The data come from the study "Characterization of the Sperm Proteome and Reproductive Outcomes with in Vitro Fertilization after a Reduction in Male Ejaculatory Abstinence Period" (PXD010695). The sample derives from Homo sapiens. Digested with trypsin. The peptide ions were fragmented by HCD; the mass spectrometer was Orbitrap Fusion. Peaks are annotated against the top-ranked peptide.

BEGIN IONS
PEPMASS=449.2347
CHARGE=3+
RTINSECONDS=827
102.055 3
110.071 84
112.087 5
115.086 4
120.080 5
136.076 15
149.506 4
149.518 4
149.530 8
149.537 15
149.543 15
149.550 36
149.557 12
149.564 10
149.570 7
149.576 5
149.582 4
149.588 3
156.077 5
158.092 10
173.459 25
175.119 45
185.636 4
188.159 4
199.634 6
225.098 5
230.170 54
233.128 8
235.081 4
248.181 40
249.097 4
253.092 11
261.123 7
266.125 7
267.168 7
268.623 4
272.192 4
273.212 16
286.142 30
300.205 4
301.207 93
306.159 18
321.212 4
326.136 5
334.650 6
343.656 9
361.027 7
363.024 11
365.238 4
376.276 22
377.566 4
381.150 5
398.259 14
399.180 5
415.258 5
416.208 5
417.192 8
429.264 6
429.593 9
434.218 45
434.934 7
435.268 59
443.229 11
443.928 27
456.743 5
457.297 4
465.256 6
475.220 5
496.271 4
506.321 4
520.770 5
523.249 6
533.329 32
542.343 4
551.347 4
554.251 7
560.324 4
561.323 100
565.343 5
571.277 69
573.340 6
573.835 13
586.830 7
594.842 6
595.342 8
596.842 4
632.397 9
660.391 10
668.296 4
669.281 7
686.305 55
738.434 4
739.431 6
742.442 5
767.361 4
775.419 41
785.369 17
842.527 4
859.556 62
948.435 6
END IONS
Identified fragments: [(561.323, "b3"), (301.207, "b1"), (110.071, "imm H"), (571.277, "y4"), (686.305, "y5"), (230.170, "intact tag"), (434.218, "y3"), (175.119, "y1"), (775.419, "b5"), (533.329, "a3"), (286.142, "y4(2+)"), (306.159, "y2"), (785.369, "y6"), (273.212, "a1"), (136.076, "imm Y"), (398.259, "b2"), (443.229, "parent-H2O(3+)"), (253.092, "int(DH)"), (158.092, "y1-NH3"), (660.391, "b4"), (632.397, "a4"), (343.656, "y5(2+)"), (233.128, "int(PY-CO)"), (417.192, "y3-NH3"), (261.123, "int(PY)"), (554.251, "y4-NH3"), (669.281, "y5-NH3"), (266.125, "int(HQ)"), (523.249, "y8(2+)"), (948.435, "y7"), (334.650, "y5-H2O(2+)"), (456.743, "b6(2+)"), (381.150, "int(DHQ)"), (416.208, "y3-H2O"), (520.770, "b7(2+)"), (225.098, "int(DH-CO)"), (475.220, "int(PYVD)"), (112.087, "imm R-NH3"), (668.296, "y5-H2O"), (767.361, "y6-H2O")]
Candidate sequences:
1. [TMT6plex]-APYVDHQMR - 99%
Mods: a TMT 6/10/11-plex tag on the N-terminus; Formula: C56[13C]4H93N16[15N]O16S; Monoisotopic mass: 1344.6811 Da; Precursor error: +0.8 ppm; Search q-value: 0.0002; Source protein: Centrosome-associated protein ALMS1 (ALMS1, Q8TCU4); Measured neutral mass: 1344.682 Da